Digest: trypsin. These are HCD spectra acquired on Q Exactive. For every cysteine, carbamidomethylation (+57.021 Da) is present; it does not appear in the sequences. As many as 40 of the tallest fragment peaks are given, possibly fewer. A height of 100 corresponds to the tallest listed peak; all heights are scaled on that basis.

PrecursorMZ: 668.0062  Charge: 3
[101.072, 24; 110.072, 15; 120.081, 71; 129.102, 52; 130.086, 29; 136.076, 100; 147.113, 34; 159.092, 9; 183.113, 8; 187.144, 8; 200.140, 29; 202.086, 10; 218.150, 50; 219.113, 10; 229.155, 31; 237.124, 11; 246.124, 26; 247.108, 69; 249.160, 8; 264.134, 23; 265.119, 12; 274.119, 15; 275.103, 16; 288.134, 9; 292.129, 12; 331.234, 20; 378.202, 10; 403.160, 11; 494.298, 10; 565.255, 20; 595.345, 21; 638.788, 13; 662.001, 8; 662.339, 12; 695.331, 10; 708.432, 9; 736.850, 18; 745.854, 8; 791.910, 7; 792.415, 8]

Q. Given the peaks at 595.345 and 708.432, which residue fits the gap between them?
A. The step is 113.087; leucine or isoleucine (L/I) has residue mass 113.084 and matches it.

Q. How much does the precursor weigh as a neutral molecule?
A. 2000.997 Da = 3 × (m/z − 1.00728).

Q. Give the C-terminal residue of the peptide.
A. It is lysine (K).

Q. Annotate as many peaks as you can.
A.
y1 +K	147.113
y2 +A	218.150
y3 +L	331.234
y4 +Y	494.298
y5 +T	595.345
y6 +I	708.432
y14++	791.910
b2 +QY	292.129
y1-H2O	129.102
y1-NH3	130.086
y2-H2O	200.140
b2-H2O	274.119
b2-NH3	275.103
b3-NH3	403.160
b10-H2O++	565.255
b11-H2O++	638.788
b12-H2O++	695.331
b13-H2O++	745.854
a1	101.072
a2	264.134
precursor-H2O+++	662.001
int TY-CO	237.124
int TY-H2O	247.108
int TY	265.119
int ITY	378.202
immonium F	120.081
immonium Y	136.076
precursor-H2O+++ iso1	662.339
y14++ iso1	792.415

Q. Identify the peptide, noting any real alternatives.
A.
* QYQGGREVNDFITYLAK, probability 99%

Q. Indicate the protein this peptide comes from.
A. Uncharacterized protein (BOX15_Mlig005470g1, A0A267GML3), residues 454 to 470; it is shared, with other genes numbering 1.

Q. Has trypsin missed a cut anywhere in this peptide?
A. The chain stayed uncut after R6, which makes 1.

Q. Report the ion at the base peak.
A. m/z 136.076 is identified as immonium Y, representing the immonium ion of tyrosine.

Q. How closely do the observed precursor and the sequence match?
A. The calculated m/z comes out at 668.0058, for an error of +0.6 ppm.